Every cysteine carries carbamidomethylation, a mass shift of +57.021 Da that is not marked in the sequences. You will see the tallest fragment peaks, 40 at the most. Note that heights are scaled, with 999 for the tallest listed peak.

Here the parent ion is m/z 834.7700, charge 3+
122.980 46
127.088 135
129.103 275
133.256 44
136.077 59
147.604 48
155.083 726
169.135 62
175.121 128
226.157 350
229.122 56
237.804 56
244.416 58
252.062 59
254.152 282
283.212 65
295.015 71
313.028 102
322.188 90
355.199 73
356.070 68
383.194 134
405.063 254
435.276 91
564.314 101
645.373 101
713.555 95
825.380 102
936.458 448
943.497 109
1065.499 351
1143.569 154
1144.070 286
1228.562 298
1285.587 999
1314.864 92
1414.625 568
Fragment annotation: b2-NH3(2+) at 127.088 | imm Y at 136.077 | internal GP at 155.083 | y1 at 175.121 | internal PK at 226.157 | internal VE at 229.122 | internal GPV at 254.152 | internal GPVE at 383.194 | y3 at 435.276 | y4 at 564.314 | y14-H2O(2+) at 825.380 | y7 at 936.458 | y8 at 1065.499 | y9 at 1228.562 | y10 at 1285.587 | y11 at 1414.625
Likeliest peptide: RLIQVPKGPVEGYEENEEFLR, probability 90%
Theoretical neutral mass: 2501.2914 Da
Bonds covered: 8 of 20
Organism: Homo sapiens
Residues the ladder does not order: R1-V10, E15-E17, F19-L20

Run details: Taxonomy: Homo sapiens. Fragmented using HCD.